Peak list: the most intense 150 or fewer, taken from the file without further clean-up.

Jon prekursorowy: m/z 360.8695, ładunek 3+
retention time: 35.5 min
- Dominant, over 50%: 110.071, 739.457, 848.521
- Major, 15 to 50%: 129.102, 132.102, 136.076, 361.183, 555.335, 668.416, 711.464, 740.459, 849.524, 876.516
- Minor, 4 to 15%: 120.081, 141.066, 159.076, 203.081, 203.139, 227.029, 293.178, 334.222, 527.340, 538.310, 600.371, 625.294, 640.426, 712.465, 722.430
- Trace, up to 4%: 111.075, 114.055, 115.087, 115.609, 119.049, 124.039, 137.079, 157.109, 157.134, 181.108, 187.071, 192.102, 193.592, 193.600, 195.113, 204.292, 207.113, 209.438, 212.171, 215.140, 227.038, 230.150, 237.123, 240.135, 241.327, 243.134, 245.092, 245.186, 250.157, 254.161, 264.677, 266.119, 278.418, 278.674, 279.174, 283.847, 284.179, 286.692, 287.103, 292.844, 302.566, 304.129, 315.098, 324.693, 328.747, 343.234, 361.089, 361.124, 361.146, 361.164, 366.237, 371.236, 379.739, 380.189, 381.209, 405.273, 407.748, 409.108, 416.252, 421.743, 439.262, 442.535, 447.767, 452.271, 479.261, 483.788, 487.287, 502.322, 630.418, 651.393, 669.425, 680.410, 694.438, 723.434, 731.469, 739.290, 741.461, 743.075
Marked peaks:
m/z 132.102: y1 +I
m/z 245.186: y2 +L
m/z 502.322: y4 +KE
m/z 630.418: y5 +K
m/z 731.469: y6 +T
m/z 366.237: y6 2+
m/z 447.767: y7 2+ +Y
m/z 187.071: b2 +DA
m/z 876.516: y7-H2O
m/z 159.076: a2
m/z 136.076: Y immonium
m/z 137.079: Y immonium isotope
Top hit: DAYTKKELI [0.99]
PTMs: none; Precursor mass error: +0.4 ppm; Cleavages seen: 6 of 8; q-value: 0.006; Taxon: Homo sapiens; Measured neutral mass: 1079.587 Da; Order taken from the database: D1-A2, K6-E7

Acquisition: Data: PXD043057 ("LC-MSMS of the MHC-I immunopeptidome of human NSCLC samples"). Organism of origin: Homo sapiens. Conditions of this sample: material: lung tumor tissue; clinical group: non-small cell lung carcinoma; extract: MHC class I immunoprecipitation (W6/32), eluted peptides. Digestion enzyme: none used. Instrument | orbitrap.